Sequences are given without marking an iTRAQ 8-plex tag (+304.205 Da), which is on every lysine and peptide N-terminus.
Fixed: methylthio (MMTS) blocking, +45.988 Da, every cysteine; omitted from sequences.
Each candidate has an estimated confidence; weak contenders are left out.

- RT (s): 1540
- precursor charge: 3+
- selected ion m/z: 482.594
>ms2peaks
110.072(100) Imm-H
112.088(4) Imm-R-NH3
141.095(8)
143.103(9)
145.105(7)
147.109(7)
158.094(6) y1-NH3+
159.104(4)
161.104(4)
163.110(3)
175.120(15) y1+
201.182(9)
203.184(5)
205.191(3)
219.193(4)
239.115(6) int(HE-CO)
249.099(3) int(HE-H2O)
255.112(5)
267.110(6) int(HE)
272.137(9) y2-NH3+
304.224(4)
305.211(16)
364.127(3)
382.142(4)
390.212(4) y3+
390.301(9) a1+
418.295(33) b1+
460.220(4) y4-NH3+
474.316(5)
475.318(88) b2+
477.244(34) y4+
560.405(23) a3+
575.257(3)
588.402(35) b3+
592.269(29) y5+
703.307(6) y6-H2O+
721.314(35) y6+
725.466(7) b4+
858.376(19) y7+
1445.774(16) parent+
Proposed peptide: LGIHEDSTNR, probability 99%
Modifications: only the fixed ones; Bond coverage: 8 of 9; Source protein: Heat shock protein HSP 90-beta (HSP90AB1, P08238); Residues: 439-448; Order not fixed by the main ion series: T8-N9

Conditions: The origin of the sample is Homo sapiens. Experimental condition: strain: Calu-3; material: cells. Protein cleavage by trypsin. The instrument used was TripleTOF 5600.